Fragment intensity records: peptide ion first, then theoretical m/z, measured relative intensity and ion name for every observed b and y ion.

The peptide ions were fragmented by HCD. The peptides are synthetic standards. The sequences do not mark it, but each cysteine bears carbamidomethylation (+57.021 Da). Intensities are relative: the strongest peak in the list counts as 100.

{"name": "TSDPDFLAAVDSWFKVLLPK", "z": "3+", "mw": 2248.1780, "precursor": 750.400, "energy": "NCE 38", "data": [[147.113, 19, "y1"], [189.087, 18, "b2"], [244.166, 100, "y2"], [304.114, 11, "b3"], [357.250, 13, "y3"], [470.334, 8, "y4"], [515.826, 1, "y8²⁺"], [516.194, 1, "b5"], [559.342, 3, "y9²⁺"], [569.402, 7, "y5"], [616.856, 3, "y10²⁺"], [663.262, 2, "b6"], [666.390, 2, "y11²⁺"], [697.497, 7, "y6"], [701.908, 2, "y12²⁺"], [737.427, 4, "y13²⁺"], [844.565, 7, "y7"], [1030.645, 2, "y8"], [1232.704, 7, "y10"], [1331.772, 3, "y11"], [1402.809, 3, "y12"], [1473.846, 2, "y13"]]}

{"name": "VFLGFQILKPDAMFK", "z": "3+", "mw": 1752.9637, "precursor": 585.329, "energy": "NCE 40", "data": [[147.113, 61, "y1"], [247.144, 55, "b2"], [294.181, 54, "y2"], [425.222, 11, "y3"], [496.259, 39, "y4"], [697.879, 13, "y12²⁺"], [708.339, 100, "y6"], [754.421, 11, "y13²⁺"], [804.436, 8, "b14²⁺"], [836.433, 47, "y7"], [949.518, 43, "y8"], [1062.602, 26, "y9"], [1190.660, 9, "y10"]]}

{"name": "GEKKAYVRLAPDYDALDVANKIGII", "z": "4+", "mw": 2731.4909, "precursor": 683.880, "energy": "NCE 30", "data": [[132.102, 32, "y1"], [245.186, 5, "y2"], [315.166, 2, "b3"], [414.271, 6, "y8²⁺"], [415.292, 1, "y4"], [443.261, 3, "b4"], [514.298, 3, "b5"], [523.311, 2, "b9²⁺"], [536.279, 13, "b14³⁺"], [543.386, 7, "y5"], [558.830, 15, "b10²⁺"], [559.958, 8, "b15³⁺"], [635.995, 5, "b17³⁺"], [657.429, 23, "y6"], [664.870, 26, "b12²⁺"], [728.466, 46, "y7"], [746.401, 15, "b13²⁺"], [773.409, 6, "b21³⁺"], [803.915, 66, "b14²⁺"], [811.104, 5, "b22³⁺"], [827.535, 9, "y8"], [830.111, 39, "b23³⁺"], [839.433, 100, "b15²⁺"], [867.806, 3, "b24³⁺"], [895.975, 17, "b16²⁺"], [942.562, 19, "y9"], [953.489, 82, "b17²⁺"], [1003.023, 18, "b18²⁺"], [1038.542, 12, "b19²⁺"], [1095.563, 10, "b20²⁺"], [1116.652, 9, "b10"]]}

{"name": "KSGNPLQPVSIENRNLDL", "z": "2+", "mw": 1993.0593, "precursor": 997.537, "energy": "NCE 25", "data": [[387.199, 22, "b4"], [484.251, 2, "b5"], [597.336, 21, "b6"], [725.394, 84, "b7"], [744.400, 18, "y6"], [760.913, 5, "b14²⁺"], [804.441, 13, "y14²⁺"], [817.934, 5, "b15²⁺"], [822.447, 2, "b8"], [873.442, 12, "y7"], [874.476, 20, "b16²⁺"], [889.973, 5, "y16²⁺"], [921.515, 12, "b9"], [931.990, 100, "b17²⁺"], [933.489, 8, "y17²⁺"], [986.527, 6, "y8"], [1008.547, 4, "b10"], [1073.559, 18, "y9"], [1121.631, 3, "b11"], [1172.627, 2, "y10"], [1250.674, 7, "b12"], [1269.680, 93, "y11"], [1397.738, 9, "y12"], [1607.875, 5, "y14"]]}

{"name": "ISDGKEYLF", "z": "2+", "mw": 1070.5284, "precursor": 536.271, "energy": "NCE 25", "data": [[166.086, 44, "y1"], [201.123, 34, "b2"], [279.170, 10, "y2"], [316.150, 4, "b3"], [397.190, 2, "b7²⁺"], [453.732, 5, "b8²⁺"], [479.729, 2, "y8²⁺"], [501.267, 2, "b5"], [630.309, 2, "b6"], [699.371, 2, "y5"], [756.393, 15, "y6"], [793.373, 44, "b7"], [871.420, 66, "y7"], [906.457, 44, "b8"], [958.452, 100, "y8"]]}

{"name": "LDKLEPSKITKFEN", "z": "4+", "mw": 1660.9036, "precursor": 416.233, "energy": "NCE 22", "data": [[133.061, 19, "y1"], [229.118, 2, "b2"], [300.174, 6, "b5²⁺"], [355.198, 5, "y9³⁺"], [357.213, 2, "b3"], [375.889, 1, "b10³⁺"], [376.203, 2, "y6²⁺"], [398.212, 5, "y10³⁺"], [440.250, 2, "y7²⁺"], [456.263, 2, "b8²⁺"], [470.297, 1, "b4"], [478.605, 9, "y12³⁺"], [510.624, 2, "b13³⁺"], [516.947, 100, "y13³⁺"], [532.293, 30, "y9²⁺"], [537.267, 2, "y4"], [596.814, 2, "y10²⁺"], [599.340, 3, "b5"], [638.314, 5, "y5"], [653.356, 5, "y11²⁺"], [751.398, 2, "y6"]]}

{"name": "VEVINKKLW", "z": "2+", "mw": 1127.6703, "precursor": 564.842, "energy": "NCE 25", "data": [[205.097, 37, "y1"], [229.118, 96, "b2"], [318.181, 23, "y2"], [328.187, 38, "b3"], [342.208, 1, "b6²⁺"], [344.711, 1, "y5²⁺"], [401.253, 7, "y6²⁺"], [406.255, 4, "b7²⁺"], [441.271, 6, "b4"], [446.276, 12, "y3"], [450.787, 100, "y7²⁺"], [462.797, 34, "b8²⁺"], [515.308, 44, "y8²⁺"], [555.314, 3, "b5"], [574.371, 9, "y4"], [683.409, 3, "b6"], [688.414, 40, "y5"], [801.498, 48, "y6"], [811.504, 23, "b7"], [900.567, 56, "y7"], [924.588, 36, "b8"], [1029.609, 9, "y8"]]}

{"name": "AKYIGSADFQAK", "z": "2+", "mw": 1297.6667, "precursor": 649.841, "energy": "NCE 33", "data": [[147.113, 25, "y1"], [200.139, 60, "b2"], [218.150, 14, "y2"], [346.208, 11, "y3"], [363.203, 43, "b3"], [476.287, 10, "b4"], [493.277, 22, "y4"], [608.304, 11, "y5"], [614.322, 12, "y11²⁺"], [679.341, 13, "y6"], [766.373, 17, "y7"], [823.394, 100, "y8"], [936.479, 59, "y9"], [1099.542, 65, "y10"]]}

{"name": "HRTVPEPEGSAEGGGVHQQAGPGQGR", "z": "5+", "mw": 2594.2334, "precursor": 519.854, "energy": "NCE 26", "data": [[175.119, 2, "y1"], [232.140, 6, "y2"], [257.640, 53, "y5²⁺"], [286.151, 15, "y6²⁺"], [321.670, 2, "y7²⁺"], [360.199, 7, "y3"], [360.693, 3, "b6²⁺"], [364.181, 2, "b10³⁺"], [409.219, 2, "b7²⁺"], [416.878, 1, "y13³⁺"], [417.220, 27, "y4"], [430.874, 5, "b12³⁺"], [435.885, 3, "y14³⁺"], [449.881, 2, "b13³⁺"], [473.741, 10, "b8²⁺"], [478.899, 2, "y15³⁺"], [502.251, 17, "b9²⁺"], [502.578, 2, "y16³⁺"], [514.273, 66, "y5"], [518.258, 8, "y10²⁺"], [545.767, 54, "b10²⁺"], [566.605, 2, "b17³⁺"], [567.792, 7, "y11²⁺"], [571.295, 33, "y6"], [581.286, 66, "b11²⁺"], [596.302, 8, "y12²⁺"], [609.291, 10, "b18³⁺"], [624.813, 18, "y13²⁺"], [642.332, 5, "y7"], [645.807, 32, "b12²⁺"], [651.977, 43, "b19³⁺"], [653.324, 100, "y14²⁺"], [674.318, 9, "b13²⁺"], [675.656, 11, "b20³⁺"], [694.663, 22, "b21³⁺"], [702.829, 2, "b14²⁺"], [717.845, 17, "y15²⁺"], [720.379, 8, "b6"], [731.339, 2, "b15²⁺"], [770.390, 2, "y8"], [913.432, 1, "b18²⁺"], [946.474, 2, "b8"], [1003.496, 1, "b9"]]}

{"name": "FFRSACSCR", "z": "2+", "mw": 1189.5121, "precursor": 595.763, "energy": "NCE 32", "data": [[175.119, 72, "y1"], [295.144, 20, "b2"], [422.182, 12, "y3"], [448.695, 18, "y7²⁺"], [451.245, 11, "b3"], [582.212, 20, "y4"], [609.314, 12, "b5"], [653.249, 39, "y5"], [740.281, 100, "y6"], [769.345, 23, "b6"], [856.377, 16, "b7"], [1016.408, 18, "b8"]]}

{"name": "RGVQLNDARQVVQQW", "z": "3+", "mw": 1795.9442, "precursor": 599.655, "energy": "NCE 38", "data": [[205.097, 49, "y1"], [214.130, 1, "b2"], [221.132, 3, "b4²⁺"], [313.198, 6, "b3"], [333.156, 7, "y2"], [334.696, 1, "b6²⁺"], [392.209, 3, "b7²⁺"], [441.257, 19, "b4"], [461.214, 1, "y3"], [505.778, 45, "b9²⁺"], [554.341, 16, "b5"], [569.807, 70, "b10²⁺"], [619.342, 88, "b11²⁺"], [668.384, 13, "b6"], [668.876, 66, "b12²⁺"], [732.905, 64, "b13²⁺"], [783.411, 100, "b7"], [796.934, 16, "b14²⁺"], [854.448, 6, "b8"]]}